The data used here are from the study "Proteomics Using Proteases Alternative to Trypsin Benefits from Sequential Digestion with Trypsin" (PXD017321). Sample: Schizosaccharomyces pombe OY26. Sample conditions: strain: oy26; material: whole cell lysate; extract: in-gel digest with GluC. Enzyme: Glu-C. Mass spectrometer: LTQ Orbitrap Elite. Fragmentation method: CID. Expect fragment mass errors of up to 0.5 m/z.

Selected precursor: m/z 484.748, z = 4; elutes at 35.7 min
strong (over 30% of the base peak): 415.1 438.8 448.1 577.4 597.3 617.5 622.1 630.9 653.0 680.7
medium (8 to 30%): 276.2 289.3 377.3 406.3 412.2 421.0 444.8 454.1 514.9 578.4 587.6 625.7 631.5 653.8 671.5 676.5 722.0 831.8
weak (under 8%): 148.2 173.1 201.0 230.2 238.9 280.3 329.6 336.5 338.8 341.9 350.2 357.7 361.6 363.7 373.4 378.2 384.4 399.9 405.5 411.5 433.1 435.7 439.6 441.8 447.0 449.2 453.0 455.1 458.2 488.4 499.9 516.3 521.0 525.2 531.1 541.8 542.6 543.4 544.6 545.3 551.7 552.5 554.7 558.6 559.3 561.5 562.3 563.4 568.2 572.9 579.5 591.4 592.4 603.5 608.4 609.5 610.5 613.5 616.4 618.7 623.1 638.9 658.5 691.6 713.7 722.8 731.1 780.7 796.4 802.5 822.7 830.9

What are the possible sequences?
#1 KAQPHHLGSC[+57.0215]GSVTVTKE 0.99

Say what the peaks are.
148.2: y1, 276.2: y2, 289.3: y5(2+), 377.3: y3, 378.2: y3+i, 421.0: b12(3+), 454.1: b13(3+), 562.3: b5, 563.4: b5+i, 577.4: y5, 578.4: y5+i, 587.6: b11(2+), 630.9: b12(2+), 671.5: b13-18(2+), 676.5: y6, 680.7: b13(2+), 722.0: b14-18(2+)

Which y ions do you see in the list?
y1, y2, y3, y5 and y6.

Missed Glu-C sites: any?
No missed cleavages.